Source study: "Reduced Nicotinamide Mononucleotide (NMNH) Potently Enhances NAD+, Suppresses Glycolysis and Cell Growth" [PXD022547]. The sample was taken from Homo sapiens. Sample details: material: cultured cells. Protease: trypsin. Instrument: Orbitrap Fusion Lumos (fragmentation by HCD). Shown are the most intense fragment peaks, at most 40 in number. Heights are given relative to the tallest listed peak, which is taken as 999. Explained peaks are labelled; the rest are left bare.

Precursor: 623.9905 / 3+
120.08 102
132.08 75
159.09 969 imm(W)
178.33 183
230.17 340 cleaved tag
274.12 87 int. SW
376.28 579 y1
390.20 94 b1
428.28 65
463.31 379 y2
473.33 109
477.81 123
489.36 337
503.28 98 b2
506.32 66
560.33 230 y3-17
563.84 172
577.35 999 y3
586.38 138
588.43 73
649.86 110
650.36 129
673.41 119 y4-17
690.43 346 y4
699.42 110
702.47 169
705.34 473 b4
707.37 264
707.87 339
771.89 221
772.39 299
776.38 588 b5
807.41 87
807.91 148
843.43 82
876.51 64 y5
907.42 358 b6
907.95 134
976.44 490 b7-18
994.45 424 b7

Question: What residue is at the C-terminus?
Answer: The residue is lysine (K).

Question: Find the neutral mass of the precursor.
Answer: 1868.950 Da, the result of (m/z minus 1.00728) times 3.

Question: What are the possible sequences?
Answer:
#1 [TMT6plex]-C[Carbamidomethyl]ISDAMSWLNSK[TMT6plex], 0.99

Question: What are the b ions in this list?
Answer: b1, b2, b4, b5, b6 and b7.